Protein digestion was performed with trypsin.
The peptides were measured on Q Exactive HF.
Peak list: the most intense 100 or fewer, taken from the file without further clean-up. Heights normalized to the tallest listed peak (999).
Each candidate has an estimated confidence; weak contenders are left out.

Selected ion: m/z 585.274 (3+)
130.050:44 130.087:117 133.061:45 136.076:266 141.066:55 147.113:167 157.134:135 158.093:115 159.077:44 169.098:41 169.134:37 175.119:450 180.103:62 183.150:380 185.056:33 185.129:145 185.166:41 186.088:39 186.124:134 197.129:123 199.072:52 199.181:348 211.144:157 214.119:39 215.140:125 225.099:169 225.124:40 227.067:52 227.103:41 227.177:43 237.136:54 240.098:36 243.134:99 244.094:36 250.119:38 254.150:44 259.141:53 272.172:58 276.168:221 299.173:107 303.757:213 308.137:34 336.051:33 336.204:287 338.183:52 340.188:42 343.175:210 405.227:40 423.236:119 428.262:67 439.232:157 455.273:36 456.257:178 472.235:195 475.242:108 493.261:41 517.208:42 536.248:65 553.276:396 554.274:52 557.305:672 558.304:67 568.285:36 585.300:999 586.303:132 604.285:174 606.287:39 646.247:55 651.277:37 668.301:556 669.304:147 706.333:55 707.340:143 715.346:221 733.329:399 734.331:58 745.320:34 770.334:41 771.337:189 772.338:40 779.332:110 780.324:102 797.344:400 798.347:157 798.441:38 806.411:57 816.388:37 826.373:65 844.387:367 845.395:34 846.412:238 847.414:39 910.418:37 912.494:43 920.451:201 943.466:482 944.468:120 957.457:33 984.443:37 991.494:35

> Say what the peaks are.
136.076 immonium Y | 158.093 y1-NH3+ | 175.119 y1+ | 259.141 y2-NH3+ | 276.168 y2+ | 336.204 b3+ | 405.227 b4-H2O+ | 423.236 b4+ | 439.232 y3+ | 517.208 int HSYE | 536.248 y4-NH3+ | 553.276 y4+ | 554.274 y4+ isotope | 568.285 b5-H2O+ | 651.277 y5-NH3+ | 668.301 y5+ | 669.304 y5+ isotope | 715.346 b6+ | 779.332 y6-H2O+ | 780.324 y6-NH3+ | 797.344 y6+ | 798.347 y6+ isotope | 816.388 a7+ | 826.373 b7-H2O+ | 844.387 b7+ | 845.395 b7+ isotope | 910.418 y7+

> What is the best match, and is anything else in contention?
  VVHSYEELEDNYTR (99%)

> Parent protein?
Pyruvate carboxylase (PC, A0A5F5PVH8), residues 228 to 241.

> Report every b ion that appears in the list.
b3, b4, b6 and b7.

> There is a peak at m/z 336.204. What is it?
Identity of m/z 336.204: b3+ - the first 3 residues (VVH), charge 1+.

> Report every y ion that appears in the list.
y1, y2, y3, y4, y5, y6 and y7.